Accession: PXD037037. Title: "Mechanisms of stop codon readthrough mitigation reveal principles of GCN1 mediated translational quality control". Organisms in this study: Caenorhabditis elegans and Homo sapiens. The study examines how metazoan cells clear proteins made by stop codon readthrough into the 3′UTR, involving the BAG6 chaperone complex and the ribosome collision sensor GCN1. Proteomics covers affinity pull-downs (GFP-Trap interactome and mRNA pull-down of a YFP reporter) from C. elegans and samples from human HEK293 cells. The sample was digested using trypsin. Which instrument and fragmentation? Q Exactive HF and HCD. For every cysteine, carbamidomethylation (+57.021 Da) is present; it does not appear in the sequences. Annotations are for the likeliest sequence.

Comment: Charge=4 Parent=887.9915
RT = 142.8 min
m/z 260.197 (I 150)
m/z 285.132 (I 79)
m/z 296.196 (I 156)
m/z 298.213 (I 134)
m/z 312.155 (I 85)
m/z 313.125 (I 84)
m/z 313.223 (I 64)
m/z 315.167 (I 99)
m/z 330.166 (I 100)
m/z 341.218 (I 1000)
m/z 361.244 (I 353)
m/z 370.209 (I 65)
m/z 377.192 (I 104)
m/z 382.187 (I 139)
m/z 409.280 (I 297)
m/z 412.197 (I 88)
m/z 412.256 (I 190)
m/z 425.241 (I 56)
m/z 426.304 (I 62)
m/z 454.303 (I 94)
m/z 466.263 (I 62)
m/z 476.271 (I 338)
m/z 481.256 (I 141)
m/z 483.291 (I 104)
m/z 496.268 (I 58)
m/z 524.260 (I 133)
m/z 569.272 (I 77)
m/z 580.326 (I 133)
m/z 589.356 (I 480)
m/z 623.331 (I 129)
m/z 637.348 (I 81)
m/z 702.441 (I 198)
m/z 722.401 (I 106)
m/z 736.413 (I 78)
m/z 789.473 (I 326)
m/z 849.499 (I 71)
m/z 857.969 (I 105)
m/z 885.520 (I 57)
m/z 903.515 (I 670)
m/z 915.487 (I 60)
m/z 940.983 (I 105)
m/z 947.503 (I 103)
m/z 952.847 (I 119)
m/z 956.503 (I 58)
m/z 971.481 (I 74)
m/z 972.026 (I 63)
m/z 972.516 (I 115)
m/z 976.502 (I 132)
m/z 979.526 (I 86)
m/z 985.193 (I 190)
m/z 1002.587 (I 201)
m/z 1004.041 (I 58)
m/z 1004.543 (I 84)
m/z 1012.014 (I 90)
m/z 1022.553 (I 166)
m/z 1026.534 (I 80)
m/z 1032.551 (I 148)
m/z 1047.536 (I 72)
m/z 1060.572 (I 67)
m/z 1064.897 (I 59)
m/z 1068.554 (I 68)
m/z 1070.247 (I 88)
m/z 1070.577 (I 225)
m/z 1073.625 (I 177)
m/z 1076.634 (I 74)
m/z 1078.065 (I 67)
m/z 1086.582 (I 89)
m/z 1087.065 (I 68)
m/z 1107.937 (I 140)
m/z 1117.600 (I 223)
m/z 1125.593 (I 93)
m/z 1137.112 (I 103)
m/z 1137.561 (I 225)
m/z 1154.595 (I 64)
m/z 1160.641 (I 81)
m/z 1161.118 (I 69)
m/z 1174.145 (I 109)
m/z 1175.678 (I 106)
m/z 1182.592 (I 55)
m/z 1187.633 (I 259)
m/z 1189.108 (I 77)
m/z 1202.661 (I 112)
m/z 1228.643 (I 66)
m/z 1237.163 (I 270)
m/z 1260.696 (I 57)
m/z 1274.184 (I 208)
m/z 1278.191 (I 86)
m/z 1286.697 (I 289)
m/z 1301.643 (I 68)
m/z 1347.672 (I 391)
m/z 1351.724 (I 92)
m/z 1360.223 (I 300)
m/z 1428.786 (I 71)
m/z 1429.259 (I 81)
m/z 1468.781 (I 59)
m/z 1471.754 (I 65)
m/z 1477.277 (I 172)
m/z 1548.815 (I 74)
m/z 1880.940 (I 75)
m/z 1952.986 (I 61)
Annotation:
| m/z | ion |
|---|---|
| 260.197 | y2 |
| 361.244 | y3 |
| 476.271 | y4 |
| 589.356 | y5 |
| 702.441 | y6 |
| 789.473 | y7 |
| 903.515 | y8 |
| 1002.587 | y9 |
| 1073.625 | y10 |
| 1202.661 | y11 |
| 857.969 | y16++ |
| 915.487 | y17++ |
| 972.026 | y18++ |
| 1022.553 | y19++ |
| 1086.582 | y20++ |
| 1137.112 | y21++ |
| 1187.633 | y22++ |
| 1237.163 | y23++ |
| 1286.697 | y24++ |
| 1360.223 | y25++ |
| 952.847 | y26+++ |
| 1477.277 | y27++ |
| 985.193 | y27+++ |
| 1032.551 | y29+++ |
| 1070.247 | y30+++ |
| 1107.937 | y31+++ |
| 341.218 | b3 |
| 454.303 | b4 |
| 1076.634 | b10 |
| 1060.572 | b19++ |
| 1117.600 | b21++ |
| 1174.145 | b22++ |
| 1274.184 | b24++ |
| 1078.065 | y20-NH3++ |
| 1228.643 | y23-NH3++ |
| 1278.191 | y24-NH3++ |
| 1351.724 | y25-NH3++ |
| 1468.781 | y27-NH3++ |
| 313.223 | a3 |
| 285.132 | int(HF) |
| 298.213 | int(LIA) |
| 312.155 | int(TLD-H2O) |
| 315.167 | int(NSI) |
| 330.166 | int(TLD) |
| 377.192 | int(AAPH) |
| 382.187 | int(PHF) |
| 412.256 | int(NLIA) |
| 481.256 | int(PHFV) |
| 580.326 | int(PHFVV) |
| 1070.577 | y30+++ isotope |
Leading candidate: INLIAAPHFVVTTQTLDREGGIEAVNSILDTIK
P(correct): 0.99
Other candidates: none in contention
Theoretical neutral mass: 3547.9250 Da | Mass error: +3.3 ppm | Explained intensity: 66% | Cleavages seen: 27 of 32 | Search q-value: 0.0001 | From protein: Eukaryotic translation initiation factor 2 subunit 1 (eif-2alpha, Q9BKU3) | Protein positions: 223-255 | Organism: Caenorhabditis elegans | Order not shown by the fragments: I1-N2, R18-E19, I32-K33